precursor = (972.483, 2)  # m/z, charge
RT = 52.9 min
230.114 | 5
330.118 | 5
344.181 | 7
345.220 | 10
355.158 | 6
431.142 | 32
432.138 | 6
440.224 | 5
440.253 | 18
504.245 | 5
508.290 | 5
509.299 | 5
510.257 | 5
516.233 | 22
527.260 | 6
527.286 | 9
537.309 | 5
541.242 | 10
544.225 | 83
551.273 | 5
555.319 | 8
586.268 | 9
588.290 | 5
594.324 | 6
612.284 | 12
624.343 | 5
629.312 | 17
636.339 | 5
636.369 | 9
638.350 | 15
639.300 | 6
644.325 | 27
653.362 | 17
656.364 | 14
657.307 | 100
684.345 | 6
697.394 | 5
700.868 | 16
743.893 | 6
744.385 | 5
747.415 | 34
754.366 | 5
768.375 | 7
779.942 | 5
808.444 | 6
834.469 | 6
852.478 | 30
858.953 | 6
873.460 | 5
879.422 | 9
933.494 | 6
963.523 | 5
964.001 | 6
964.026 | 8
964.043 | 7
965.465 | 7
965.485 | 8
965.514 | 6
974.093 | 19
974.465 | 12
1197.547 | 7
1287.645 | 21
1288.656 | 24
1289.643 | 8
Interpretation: DAEDLLPEQWPAAYLGR
Match confidence: confident, 99%
PTMs: none
Molecular formula: C88H130N22O28
Calculated mass: 1942.9425 Da
Matched intensity: 54%
Cleavages seen: 8 of 16
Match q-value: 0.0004
Residues the ladder does not order: D1-D4, E8-Q9, P11-A13, L15-R17
Matched peaks:
- 657.31: b6
- 544.23: b5
- 747.42: y7
- 431.14: b4
- 644.33: y11++
- 1288.66: y11 iso1
- 516.23: a5
- 1287.65: y11
- 629.31: a6
- 700.87: y12++
- 345.22: y3
- 541.24: internal PEQW
- 1197.55: b10
- 639.30: b6-H2O
- 933.49: y8
- 355.16: internal PEQ
- 508.29: y4
- 754.37: b7

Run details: Taxon: Phocaeicola dorei CL02T00C15. Sample conditions: strain: CL02T00C15; medium: SAB+ broth. Peptides were produced with trypsin as the protease. The experiment used timsTOF Pro as its mass spectrometer.